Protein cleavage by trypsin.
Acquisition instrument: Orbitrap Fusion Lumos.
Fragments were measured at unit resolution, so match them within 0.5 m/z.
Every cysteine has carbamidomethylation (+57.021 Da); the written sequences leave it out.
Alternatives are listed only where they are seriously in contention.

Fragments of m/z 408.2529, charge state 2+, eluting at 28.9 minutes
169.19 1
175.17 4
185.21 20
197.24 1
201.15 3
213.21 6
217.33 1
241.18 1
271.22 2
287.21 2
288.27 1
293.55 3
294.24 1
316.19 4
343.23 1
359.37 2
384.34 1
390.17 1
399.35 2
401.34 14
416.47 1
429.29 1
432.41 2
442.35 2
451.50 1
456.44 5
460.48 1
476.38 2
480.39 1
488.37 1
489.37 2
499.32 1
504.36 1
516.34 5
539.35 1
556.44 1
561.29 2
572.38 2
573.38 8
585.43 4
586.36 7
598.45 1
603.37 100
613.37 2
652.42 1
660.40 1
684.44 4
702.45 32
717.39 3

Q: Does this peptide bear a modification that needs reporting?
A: Modifications to report: none.

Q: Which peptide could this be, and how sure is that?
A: IVSDLIR
Conf.: almost certain, 99%
Not ruled out: none close

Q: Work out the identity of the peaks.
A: y(5) (603.37), y(6) (702.45), a(2) (185.21), y(3) (401.34), y(5)-NH3 (586.36), b(2) (213.21), y(4) (516.34), y(6)-H2O (684.44), y(1) (175.17), y(5)-H2O (585.43), y(2)-NH3 (271.22)